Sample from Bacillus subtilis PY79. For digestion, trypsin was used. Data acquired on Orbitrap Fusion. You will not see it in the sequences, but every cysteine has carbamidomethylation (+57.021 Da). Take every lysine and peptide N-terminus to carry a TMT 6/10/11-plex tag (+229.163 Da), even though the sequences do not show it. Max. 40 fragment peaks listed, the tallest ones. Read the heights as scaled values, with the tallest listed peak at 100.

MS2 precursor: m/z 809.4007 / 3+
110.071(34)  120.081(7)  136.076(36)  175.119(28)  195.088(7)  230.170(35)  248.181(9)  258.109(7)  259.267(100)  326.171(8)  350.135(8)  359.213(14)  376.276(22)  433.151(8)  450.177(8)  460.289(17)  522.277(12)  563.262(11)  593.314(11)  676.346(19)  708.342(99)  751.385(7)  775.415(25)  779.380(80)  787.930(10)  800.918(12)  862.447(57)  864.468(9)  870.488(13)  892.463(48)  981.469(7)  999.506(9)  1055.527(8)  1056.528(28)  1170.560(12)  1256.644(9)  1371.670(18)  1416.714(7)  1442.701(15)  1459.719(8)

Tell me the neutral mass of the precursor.
2425.180 Da, where the mass equals 3 times (m/z − 1.00728).

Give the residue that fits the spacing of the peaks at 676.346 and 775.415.
The step is 99.069; valine (V) has residue mass 99.068 and matches it.

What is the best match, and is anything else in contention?
EYADALYDSLGHSVLICDR
Match confidence: near certain
Other possibilities: n/a

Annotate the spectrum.
y1 175.119, y3 450.177, y4 563.262, y5 676.346, y6 775.415, y7 862.447, y8 999.506, y9 1056.528, y11 1256.644, y12 1371.670, b1 359.213, b2 522.277, b3 593.314, b4 708.342, b5 779.380, b6 892.463, b7 1055.527, b8 1170.560, y3-NH3 433.151, a5 751.385, a6 864.468, internal GH 195.088, internal ADA 258.109, internal YAD 350.135, Imm-H 110.071, Imm-Y 136.076, intact tag 230.170

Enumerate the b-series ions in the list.
b1, b2, b3, b4, b5, b6, b7 and b8.

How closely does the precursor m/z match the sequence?
The calculated m/z comes out at 809.4002, for an error of +0.7 ppm.

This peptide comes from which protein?
Stage V sporulation protein T (spoVT, P37554), residues 61 to 79.

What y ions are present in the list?
y1, y3, y4, y5, y6, y7, y8, y9, y11 and y12.